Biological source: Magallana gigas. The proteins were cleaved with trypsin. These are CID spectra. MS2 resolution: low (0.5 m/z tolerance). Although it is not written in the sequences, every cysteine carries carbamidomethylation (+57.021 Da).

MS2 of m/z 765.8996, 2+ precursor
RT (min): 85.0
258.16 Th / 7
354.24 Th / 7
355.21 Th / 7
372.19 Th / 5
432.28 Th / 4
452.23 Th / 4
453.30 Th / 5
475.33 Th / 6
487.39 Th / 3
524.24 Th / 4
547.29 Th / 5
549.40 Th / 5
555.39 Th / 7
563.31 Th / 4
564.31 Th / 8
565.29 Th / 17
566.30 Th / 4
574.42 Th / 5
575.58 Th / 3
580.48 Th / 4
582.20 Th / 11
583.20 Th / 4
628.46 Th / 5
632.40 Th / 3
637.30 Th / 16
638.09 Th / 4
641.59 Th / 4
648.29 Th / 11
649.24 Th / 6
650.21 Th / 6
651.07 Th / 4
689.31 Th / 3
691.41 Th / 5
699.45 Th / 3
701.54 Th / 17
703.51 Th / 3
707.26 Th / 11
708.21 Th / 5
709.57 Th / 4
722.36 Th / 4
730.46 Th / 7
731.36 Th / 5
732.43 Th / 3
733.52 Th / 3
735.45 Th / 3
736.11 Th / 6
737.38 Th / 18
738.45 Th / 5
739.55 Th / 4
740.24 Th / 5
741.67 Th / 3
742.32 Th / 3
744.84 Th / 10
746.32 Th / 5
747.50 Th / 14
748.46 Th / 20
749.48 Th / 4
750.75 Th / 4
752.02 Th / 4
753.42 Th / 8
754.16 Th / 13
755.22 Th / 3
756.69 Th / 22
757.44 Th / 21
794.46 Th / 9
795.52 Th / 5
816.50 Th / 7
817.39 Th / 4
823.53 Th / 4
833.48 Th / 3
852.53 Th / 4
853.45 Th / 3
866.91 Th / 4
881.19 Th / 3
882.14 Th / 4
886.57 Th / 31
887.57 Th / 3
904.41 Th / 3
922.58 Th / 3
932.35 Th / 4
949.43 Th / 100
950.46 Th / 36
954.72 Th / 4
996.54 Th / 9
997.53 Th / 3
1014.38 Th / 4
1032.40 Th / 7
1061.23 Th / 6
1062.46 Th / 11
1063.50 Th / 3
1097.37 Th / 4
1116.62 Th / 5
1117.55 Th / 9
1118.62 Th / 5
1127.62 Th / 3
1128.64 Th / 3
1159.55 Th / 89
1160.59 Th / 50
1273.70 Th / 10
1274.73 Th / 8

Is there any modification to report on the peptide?
Yes, this peptide carries acetylation on the N-terminus.

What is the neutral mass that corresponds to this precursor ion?
Computed: 1529.785 Da. Method: (m/z − 1.00728) × 2.

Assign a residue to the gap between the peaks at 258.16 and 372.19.
Observed 114.03, residue mass 114.04, matched to asparagine (N).

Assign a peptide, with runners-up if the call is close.
[Acetyl]-SKNPLPDYSQLAR
P(correct): 0.99

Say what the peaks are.
258.16: b2 | 354.24: b3-H2O | 372.19: b3 | 452.23: b4-NH3 | 487.39: y4 | 564.31: b5-H2O | 565.29: b5-NH3 | 566.30: b5-NH3 13C | 574.42: y5 | 582.20: b5 | 583.20: b5 13C | 637.30: y11^2 | 701.54: y12^2 | 737.38: y6 | 738.45: y6 13C | 756.69: precursor-H2O^2 | 794.46: b7 | 795.52: b7 13C | 852.53: y7 | 949.43: y8 | 950.46: y8 13C | 1062.46: y9 | 1063.50: y9 13C | 1159.55: y10 | 1160.59: y10 13C | 1273.70: y11 | 1274.73: y11 13C

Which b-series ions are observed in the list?
b2, b3, b5 and b7.

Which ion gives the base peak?
That's y8 at m/z 949.43, in other words the last 8 residues (PDYSQLAR), charge 1+.

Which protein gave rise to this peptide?
Lymphocyte cytosolic protein 2 (CGI_10020698, K1RKB8), residues 2 to 14 (shared; other genes: 5).

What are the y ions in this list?
y4, y5, y6, y7, y8, y9, y10, y11 and y12.